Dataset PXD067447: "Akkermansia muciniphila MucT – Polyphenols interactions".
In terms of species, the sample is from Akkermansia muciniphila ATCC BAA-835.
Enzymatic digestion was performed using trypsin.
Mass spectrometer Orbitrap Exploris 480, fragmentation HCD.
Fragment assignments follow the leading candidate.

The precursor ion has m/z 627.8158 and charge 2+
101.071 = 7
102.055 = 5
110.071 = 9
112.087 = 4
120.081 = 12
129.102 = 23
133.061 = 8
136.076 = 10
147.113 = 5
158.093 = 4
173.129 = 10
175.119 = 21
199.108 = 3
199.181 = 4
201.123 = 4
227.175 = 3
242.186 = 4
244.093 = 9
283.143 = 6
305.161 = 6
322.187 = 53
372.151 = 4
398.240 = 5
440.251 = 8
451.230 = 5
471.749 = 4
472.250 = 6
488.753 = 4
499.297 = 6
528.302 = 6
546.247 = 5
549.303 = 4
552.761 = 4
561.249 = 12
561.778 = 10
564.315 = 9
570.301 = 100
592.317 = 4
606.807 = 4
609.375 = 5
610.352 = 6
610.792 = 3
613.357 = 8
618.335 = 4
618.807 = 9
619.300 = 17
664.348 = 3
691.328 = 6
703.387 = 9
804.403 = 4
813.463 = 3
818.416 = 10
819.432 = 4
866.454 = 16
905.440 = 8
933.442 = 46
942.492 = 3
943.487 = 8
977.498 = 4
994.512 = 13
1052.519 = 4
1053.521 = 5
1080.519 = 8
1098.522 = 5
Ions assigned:
| m/z | ion |
|---|---|
| 101.071 | immonium Q |
| 102.055 | immonium E |
| 112.087 | immonium R-NH3 |
| 120.081 | immonium F |
| 136.076 | immonium Y |
| 158.093 | y1-NH3+ |
| 175.119 | y1+ |
| 244.093 | b2+ |
| 305.161 | y2-NH3+ |
| 322.187 | y2+ |
| 372.151 | b3+ |
| 451.230 | y3+ |
| 564.315 | y4+ |
| 570.301 | y8++ |
| 618.807 | p-H2O++ |
| 619.300 | p-NH3++ |
| 703.387 | y5-NH3+ |
| 804.403 | b6+ |
| 866.454 | y6-NH3+ |
| 933.442 | b7+ |
| 994.512 | y7-NH3+ |
| 1052.519 | a8+ |
| 1053.521 | a8+ iso1 |
| 1080.519 | b8+ |
Rank 1: DQQYRIEFR (99%)
Modifications: none; Chemical formula: C55H83N17O17; Theoretical neutral mass: 1253.6153 Da; Precursor error: +1.4 ppm; Bonds covered: 7 of 8; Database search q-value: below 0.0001; Species: Akkermansia muciniphila; Order taken from the database: Y4-R5